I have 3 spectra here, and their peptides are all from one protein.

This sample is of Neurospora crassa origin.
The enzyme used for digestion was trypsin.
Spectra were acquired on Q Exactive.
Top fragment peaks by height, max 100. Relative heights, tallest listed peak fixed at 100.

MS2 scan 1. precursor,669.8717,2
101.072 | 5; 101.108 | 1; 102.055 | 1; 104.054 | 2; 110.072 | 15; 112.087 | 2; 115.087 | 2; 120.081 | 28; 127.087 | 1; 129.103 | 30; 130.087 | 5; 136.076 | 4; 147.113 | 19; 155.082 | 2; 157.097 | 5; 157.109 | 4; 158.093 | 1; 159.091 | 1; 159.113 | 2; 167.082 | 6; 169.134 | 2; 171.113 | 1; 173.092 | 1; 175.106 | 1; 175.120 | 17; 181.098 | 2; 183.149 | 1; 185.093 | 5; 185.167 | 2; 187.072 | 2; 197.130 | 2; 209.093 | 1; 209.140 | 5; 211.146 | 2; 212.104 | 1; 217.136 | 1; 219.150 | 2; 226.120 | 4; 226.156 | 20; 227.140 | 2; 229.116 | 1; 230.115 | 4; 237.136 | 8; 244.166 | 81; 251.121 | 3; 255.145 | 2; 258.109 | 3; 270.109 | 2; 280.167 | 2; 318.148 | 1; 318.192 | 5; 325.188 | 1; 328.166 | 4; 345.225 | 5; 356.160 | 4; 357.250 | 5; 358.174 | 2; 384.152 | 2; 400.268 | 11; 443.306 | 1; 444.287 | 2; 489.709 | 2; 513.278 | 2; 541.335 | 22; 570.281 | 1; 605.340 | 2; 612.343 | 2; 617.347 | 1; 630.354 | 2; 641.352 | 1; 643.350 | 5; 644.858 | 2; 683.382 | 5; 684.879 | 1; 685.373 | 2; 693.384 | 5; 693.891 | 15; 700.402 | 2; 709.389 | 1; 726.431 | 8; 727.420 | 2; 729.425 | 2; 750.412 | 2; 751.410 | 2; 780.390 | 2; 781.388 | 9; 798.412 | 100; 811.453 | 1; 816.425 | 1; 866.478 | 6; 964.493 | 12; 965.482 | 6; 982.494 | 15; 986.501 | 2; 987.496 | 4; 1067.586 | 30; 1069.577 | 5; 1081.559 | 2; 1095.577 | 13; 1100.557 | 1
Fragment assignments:
ion	m/z
y1 +K	147.113
y2 +P	244.166
y3 +L	357.250
y4 +S	444.287
y5 +P	541.335
b6	612.343
b7 +A	683.382
b8 +D	798.412
b10 +PS	982.494
b11 +L	1095.577
y1-H2O	129.103
y1-NH3	130.087
y2-H2O	226.156
y2-NH3	227.140
y7-H2O	709.389
b8-NH3	781.388
b10-H2O	964.493
a11	1067.586
PS-CO internal	157.097
PS-H2O internal	167.082
LP-CO internal	183.149
PS internal	185.093
AD internal	187.072
LP internal	211.146
AAD internal	258.109
K immonium	101.108
E immonium	102.055
R-NH3 immonium	112.087
ID: RAALEAADPSLPK, probability 99%

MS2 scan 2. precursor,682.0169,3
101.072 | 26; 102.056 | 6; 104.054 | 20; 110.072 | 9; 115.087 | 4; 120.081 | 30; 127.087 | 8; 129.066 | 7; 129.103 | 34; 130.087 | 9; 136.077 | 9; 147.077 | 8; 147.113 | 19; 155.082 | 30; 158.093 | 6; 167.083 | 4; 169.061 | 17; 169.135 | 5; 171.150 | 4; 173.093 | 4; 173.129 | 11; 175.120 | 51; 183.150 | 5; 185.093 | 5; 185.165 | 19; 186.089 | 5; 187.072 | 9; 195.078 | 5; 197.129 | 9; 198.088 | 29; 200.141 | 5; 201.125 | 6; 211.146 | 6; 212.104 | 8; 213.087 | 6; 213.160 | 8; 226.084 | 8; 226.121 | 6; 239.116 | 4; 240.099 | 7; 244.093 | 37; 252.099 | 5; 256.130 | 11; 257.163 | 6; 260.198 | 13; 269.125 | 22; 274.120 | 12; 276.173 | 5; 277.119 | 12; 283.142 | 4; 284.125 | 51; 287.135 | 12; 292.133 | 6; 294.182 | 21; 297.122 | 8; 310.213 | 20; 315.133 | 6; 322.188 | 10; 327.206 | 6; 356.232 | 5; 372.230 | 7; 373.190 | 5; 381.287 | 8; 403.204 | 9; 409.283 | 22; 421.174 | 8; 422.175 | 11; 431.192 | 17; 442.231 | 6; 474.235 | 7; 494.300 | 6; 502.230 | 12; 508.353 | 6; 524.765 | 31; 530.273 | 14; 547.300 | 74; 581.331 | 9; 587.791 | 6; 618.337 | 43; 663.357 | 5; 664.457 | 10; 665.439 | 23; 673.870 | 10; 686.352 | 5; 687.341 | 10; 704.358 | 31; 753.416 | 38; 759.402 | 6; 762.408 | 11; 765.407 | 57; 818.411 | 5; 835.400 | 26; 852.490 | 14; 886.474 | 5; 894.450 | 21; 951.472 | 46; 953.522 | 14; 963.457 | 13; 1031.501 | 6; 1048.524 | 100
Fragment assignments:
ion	m/z
y1 +K	147.113
y2 +F	294.182
y4 +SL	494.300
y5 +S	581.331
y7 +AT	753.416
y8 +V	852.490
y9 +T	953.522
b4	372.230
b8	704.358
b9 +M	835.400
b10 +Q	963.457
y1-H2O	129.103
y1-NH3	130.087
y2-H2O	276.173
b5-NH3	442.231
b8-H2O	686.352
b8-NH3	687.341
Q immonium	101.072
M immonium	104.054
F immonium	120.081
ID: KGVSSTSGMQQTVATSSLFK, probability 99%

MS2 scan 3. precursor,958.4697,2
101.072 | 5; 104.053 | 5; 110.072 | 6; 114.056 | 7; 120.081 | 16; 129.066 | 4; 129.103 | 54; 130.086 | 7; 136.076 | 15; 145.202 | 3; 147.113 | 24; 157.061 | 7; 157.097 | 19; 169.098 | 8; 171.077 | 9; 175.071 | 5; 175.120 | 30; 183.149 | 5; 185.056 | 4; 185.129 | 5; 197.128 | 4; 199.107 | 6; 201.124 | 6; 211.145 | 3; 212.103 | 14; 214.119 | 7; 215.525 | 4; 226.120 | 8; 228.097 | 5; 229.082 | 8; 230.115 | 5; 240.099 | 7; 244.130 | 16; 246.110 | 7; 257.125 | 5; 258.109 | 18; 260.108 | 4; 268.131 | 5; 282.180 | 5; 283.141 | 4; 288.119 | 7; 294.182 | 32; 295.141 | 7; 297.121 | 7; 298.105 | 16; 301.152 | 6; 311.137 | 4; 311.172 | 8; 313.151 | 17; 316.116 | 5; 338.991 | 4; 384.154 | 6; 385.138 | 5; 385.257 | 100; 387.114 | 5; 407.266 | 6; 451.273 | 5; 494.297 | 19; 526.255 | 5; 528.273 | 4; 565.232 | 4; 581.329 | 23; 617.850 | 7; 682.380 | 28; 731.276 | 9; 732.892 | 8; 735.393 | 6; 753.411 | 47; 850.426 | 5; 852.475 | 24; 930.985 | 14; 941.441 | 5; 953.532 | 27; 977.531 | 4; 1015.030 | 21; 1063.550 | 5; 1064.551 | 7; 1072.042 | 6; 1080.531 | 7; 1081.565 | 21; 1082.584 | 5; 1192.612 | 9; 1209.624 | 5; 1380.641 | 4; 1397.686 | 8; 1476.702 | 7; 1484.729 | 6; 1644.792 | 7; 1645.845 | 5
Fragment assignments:
ion	m/z
y1 +K	147.113
y2 +F	294.182
y3 +L	407.266
y4 +S	494.297
y5 +S	581.329
y6 +T	682.380
y7 +A	753.411
y8 +V	852.475
y9 +T	953.532
y11 +QQ	1209.624
y13 +GM	1397.686
y14 +S	1484.729
b2 +GV	157.097
b3 +S	244.130
y1-NH3	130.086
y7-H2O	735.393
y10-NH3	1064.551
y11-NH3	1192.612
b3-H2O	226.120
b4-H2O	313.151
a2	129.103
SS-H2O internal	157.061
SS internal	175.071
TV internal	201.124
QT-H2O internal	212.103
TSG-H2O internal	228.097
QT internal	230.115
TSG internal	246.110
QQ internal	257.125
MQ internal	260.108
Q immonium	101.072
M immonium	104.053
F immonium	120.081
ID: GVSSTSGMQQTVATSSLFK, probability 99%

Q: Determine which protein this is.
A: Diphosphomevalonate decarboxylase (NCU11381, A7UX64).

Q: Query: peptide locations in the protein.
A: RAALEAADPSLPK (90-102), KGVSSTSGMQQTVATSSLFK (208-227), GVSSTSGMQQTVATSSLFK (209-227).

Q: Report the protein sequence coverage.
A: covered=33; length=394 residues; coverage=8%